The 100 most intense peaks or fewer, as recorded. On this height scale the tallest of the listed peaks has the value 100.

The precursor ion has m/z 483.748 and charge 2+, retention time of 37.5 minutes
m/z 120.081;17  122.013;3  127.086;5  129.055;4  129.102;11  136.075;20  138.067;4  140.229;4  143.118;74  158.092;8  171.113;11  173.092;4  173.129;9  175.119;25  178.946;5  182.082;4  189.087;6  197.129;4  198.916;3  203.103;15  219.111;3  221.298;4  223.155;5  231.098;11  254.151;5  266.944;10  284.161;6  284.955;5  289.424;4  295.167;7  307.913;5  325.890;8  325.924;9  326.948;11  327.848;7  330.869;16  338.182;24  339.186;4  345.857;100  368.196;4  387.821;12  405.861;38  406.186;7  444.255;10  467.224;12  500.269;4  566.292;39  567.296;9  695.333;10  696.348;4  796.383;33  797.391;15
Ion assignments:
| m/z | ion |
|---|---|
| 136.075 | imm(Y) |
| 143.118 | a2 |
| 158.092 | y1-NH3 |
| 171.113 | b2 |
| 175.119 | y1 |
| 203.103 | internal-TE-CO |
| 231.098 | internal-TE |
| 254.151 | b3-H2O |
| 338.182 | y2 |
| 339.186 | y2 13C |
| 467.224 | y3 |
| 500.269 | b5 |
| 566.292 | y4 |
| 567.296 | y4 13C |
| 695.333 | y5 |
| 796.383 | y6 |
| 797.391 | y6 13C |
First choice: GITEVEYR 99%
Modified residues: none | Monoisotopic mass: 965.4818 Da | Intensity explained: 47% | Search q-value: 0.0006 | Protein: DUF4062 domain-containing protein (PTSG_12986, F2UPD7) | Position in protein: 220-227 | Taxon: Salpingoeca rosetta | Measured neutral mass: 965.481 Da | Order not shown by the fragments: G1-I2

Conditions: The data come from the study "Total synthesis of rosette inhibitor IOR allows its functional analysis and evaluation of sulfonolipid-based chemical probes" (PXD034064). Proteins were subjected to digestion with trypsin.